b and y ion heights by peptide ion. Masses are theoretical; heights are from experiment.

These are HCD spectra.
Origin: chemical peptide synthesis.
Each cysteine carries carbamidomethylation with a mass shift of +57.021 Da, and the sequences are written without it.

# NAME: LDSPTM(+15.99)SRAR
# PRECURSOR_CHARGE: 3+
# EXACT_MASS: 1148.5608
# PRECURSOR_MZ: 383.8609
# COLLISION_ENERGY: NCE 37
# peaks
175.12 (1.000) = y1
201.63 (0.157) = y3^2
229.12 (0.706) = b2
245.15 (0.219) = y4^2
246.16 (0.245) = y2
369.19 (0.209) = y6^2
402.26 (0.031) = y3
417.72 (0.239) = y7^2
452.71 (0.031) = b8^2
461.23 (0.335) = y8^2
489.29 (0.192) = y4
518.75 (0.083) = y9^2

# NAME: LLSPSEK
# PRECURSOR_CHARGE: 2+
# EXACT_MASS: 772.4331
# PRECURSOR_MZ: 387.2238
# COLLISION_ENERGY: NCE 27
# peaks
147.11 (0.058) = y1
227.18 (0.276) = b2
230.62 (0.025) = y4^2
274.14 (0.030) = y5^2
276.16 (0.090) = y2
314.21 (0.042) = b3
363.19 (0.113) = y3
460.24 (0.302) = y4
547.27 (1.000) = y5
660.36 (0.245) = y6

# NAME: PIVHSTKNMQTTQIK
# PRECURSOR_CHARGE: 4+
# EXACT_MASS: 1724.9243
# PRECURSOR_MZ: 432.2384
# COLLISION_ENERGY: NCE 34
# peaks
147.11 (1.000) = y1
211.14 (0.555) = b2
224.14 (0.524) = b4^2
260.20 (0.406) = y2
267.66 (0.078) = b5^2
310.21 (0.151) = b3
336.85 (0.098) = b9^3
388.26 (0.156) = y3
439.25 (0.240) = b8^2
447.27 (0.192) = b4
472.91 (0.399) = y12^3
489.30 (0.515) = y4
504.77 (0.172) = b9^2
546.30 (0.089) = y9^2
590.35 (0.856) = y5
596.82 (0.117) = y10^2
640.34 (0.225) = y11^2
708.87 (0.118) = y12^2
718.41 (0.130) = y6
849.45 (0.081) = y7

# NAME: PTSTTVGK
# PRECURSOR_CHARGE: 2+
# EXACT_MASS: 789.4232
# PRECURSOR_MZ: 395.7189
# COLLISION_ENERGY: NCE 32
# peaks
147.11 (0.475) = y1
199.11 (0.297) = b2
204.13 (0.742) = y2
286.14 (0.030) = b3
303.20 (0.359) = y3
387.19 (0.018) = b4
404.25 (0.230) = y4
488.24 (0.031) = b5
505.30 (0.145) = y5
592.33 (0.634) = y6
693.38 (1.000) = y7